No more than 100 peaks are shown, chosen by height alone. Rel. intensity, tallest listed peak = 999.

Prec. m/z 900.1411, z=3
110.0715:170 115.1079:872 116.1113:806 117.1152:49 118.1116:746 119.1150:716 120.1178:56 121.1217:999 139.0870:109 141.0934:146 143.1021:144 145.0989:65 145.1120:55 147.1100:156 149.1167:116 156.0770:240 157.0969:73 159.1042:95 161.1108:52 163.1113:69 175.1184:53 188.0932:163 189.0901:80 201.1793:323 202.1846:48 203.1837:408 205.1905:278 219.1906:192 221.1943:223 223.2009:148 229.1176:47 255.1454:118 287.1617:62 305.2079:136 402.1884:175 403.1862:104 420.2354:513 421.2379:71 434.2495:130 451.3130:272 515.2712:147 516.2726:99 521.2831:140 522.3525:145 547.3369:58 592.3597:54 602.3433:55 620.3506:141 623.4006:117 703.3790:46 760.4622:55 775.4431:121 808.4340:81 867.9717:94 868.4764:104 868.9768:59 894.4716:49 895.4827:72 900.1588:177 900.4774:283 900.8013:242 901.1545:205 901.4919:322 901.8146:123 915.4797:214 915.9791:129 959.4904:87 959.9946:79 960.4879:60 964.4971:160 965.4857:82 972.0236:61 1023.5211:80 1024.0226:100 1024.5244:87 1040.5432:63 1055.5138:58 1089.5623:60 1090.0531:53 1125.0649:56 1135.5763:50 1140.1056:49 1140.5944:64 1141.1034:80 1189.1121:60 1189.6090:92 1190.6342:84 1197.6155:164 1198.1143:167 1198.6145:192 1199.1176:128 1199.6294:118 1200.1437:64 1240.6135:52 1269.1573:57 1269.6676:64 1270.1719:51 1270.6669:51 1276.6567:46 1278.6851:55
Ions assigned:
451.3130 → y1 +K[iTRAQ8plex]
522.3525 → y2 +A
1197.6155 → y8
867.9717 → y13++
1089.5623 → y17++
1140.1056 → y18++ +T
420.2354 → b1 +[iTRAQ8plex]-D
521.2831 → b2 +T
620.3506 → b3 +V
964.4971 → b6 +TQD
959.4904 → b15++
1023.5211 → b16++ +Q
1276.6567 → y9-H2O
602.3433 → b3-H2O
703.3790 → b4-H2O
592.3597 → a3
894.4716 → precursor-NH3+++
115.1079 → tag reporter
116.1113 → tag reporter
117.1152 → tag reporter
118.1116 → tag reporter
119.1150 → tag reporter
120.1178 → tag reporter
121.1217 → tag reporter
421.2379 → b1 M+1
868.4764 → y13++ M+1
868.9768 → y13++ M+2
959.9946 → b15++ M+1
960.4879 → b15++ M+2
1024.0226 → b16++ M+1
1024.5244 → b16++ M+2
1198.6145 → y8 M+1
Suggested sequence: [iTRAQ8plex]-DTVTQDNGIRPSSLEQMAK[iTRAQ8plex], 0.99
Molecular formula: C99[13C]14H192N32[15N]2O39S
Precursor mass error: -7.5 ppm
Protein: Trifunctional enzyme subunit beta, mitochondrial (HADHB, A0A8D1ME30)
Position in protein: 310-328
Taxon: Sus scrofa

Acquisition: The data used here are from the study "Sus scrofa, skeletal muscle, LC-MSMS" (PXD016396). Species of origin: Sus scrofa domesticus. The sample: run type: fraction series; strain: Duroc x Landrace x Large White crossbred; material: longissimus dorsi skeletal muscle; multiplexed diets: control (1.31% lysine), lysine deficiency (0.83% lysine), lysine rescue, pooled reference; fraction: 12. Peptides were generated by digestion with trypsin. Mass spectrometer Orbitrap Fusion, fragmentation HCD.